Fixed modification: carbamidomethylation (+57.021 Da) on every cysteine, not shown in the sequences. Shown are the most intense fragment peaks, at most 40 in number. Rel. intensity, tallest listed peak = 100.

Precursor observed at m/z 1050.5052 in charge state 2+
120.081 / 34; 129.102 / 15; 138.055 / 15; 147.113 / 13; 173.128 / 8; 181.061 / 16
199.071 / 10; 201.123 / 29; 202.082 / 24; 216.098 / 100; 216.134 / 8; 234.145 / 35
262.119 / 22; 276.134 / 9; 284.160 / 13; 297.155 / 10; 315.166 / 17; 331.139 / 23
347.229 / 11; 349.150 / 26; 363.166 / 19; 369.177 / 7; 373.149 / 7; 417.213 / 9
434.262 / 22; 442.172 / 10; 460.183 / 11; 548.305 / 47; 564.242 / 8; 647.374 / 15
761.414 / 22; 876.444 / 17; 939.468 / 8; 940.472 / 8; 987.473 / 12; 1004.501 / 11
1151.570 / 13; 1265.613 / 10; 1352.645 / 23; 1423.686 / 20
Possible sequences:
- SQFNSLASNFQDNVNSLSK (very strong, 99%)
Calculated monoisotopic mass: 2098.9920 Da; Error: +1.8 ppm; Bonds covered: 16 of 18; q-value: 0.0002; Protein match: Uncharacterized protein (TDE_2293, Q73KC5); Residues: 342-360; Protein's organism: Treponema denticola; Stretches of unproven order: S1-Q2, N4-S5
Assigned peaks:
| m/z | ion |
|---|---|
| 120.081 | Imm-F |
| 129.102 | y(1)-H2O |
| 147.113 | y(1) |
| 173.128 | internal SL-CO |
| 199.071 | b(2)-NH3 |
| 201.123 | internal SL |
| 202.082 | internal NS |
| 216.098 | b(2) |
| 216.134 | y(2)-H2O |
| 234.145 | y(2) |
| 262.119 | internal FN |
| 276.134 | internal QF |
| 297.155 | internal NSL-H2O |
| 315.166 | internal NSL |
| 331.139 | internal FNS-H2O |
| 347.229 | y(3) |
| 349.150 | internal FNS |
| 363.166 | b(3) |
| 434.262 | y(4) |
| 460.183 | b(4)-NH3 |
| 548.305 | y(5) |
| 564.242 | b(5) |
| 647.374 | y(6) |
| 761.414 | y(7) |
| 876.444 | y(8) |
| 987.473 | y(9)-NH3 |
| 1004.501 | y(9) |
| 1151.570 | y(10) |
| 1265.613 | y(11) |
| 1352.645 | y(12) |
| 1423.686 | y(13) |

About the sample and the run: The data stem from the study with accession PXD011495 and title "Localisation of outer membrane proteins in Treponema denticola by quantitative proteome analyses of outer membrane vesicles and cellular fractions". Organism: Treponema denticola ATCC 35405. Sample conditions: strain: ATCC 35405. The peptides come from proteins digested with trypsin. Run on Q Exactive.